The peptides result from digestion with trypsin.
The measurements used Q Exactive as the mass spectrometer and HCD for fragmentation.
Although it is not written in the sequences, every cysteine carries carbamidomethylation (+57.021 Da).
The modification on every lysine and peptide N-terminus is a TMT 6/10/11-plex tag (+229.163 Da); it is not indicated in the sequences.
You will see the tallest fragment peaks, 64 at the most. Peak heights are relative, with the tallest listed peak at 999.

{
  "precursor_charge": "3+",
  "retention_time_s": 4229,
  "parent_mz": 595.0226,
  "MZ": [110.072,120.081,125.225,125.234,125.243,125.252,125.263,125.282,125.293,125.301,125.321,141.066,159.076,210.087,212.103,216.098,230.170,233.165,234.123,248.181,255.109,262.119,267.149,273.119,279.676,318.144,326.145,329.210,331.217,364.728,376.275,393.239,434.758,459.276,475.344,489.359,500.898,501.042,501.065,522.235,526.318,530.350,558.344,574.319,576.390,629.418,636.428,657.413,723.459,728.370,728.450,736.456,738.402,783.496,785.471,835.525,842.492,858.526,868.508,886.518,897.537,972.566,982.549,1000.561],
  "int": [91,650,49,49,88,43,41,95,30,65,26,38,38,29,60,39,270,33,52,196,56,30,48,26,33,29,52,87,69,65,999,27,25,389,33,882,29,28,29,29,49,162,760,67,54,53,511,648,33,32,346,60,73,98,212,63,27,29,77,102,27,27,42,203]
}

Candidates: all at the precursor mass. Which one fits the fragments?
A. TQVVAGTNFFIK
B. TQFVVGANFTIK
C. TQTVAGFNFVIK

The peptide is TQVVAGTNFFIK (A). The number of matched b and y ions is 13 for A, 4 for B and 4 for C.

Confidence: very strong, 99%
Ion assignments: 120.081 (immonium F), 141.066 (internal GT-H2O), 159.076 (internal GT), 216.098 (internal TN), 230.170 (tag ion), 234.123 (internal NF-CO), 255.109 (internal GTN-H2O), 262.119 (internal NF), 273.119 (internal GTN), 331.217 (b1), 376.275 (y1), 459.276 (b2), 489.359 (y2), 530.350 (a3), 558.344 (b3), 629.418 (a4), 636.428 (y3), 657.413 (b4), 728.450 (b5), 783.496 (y4), 785.471 (b6), 858.526 (a7), 868.508 (b7-H2O), 886.518 (b7), 897.537 (y5), 972.566 (a8), 982.549 (b8-H2O), 1000.561 (b8)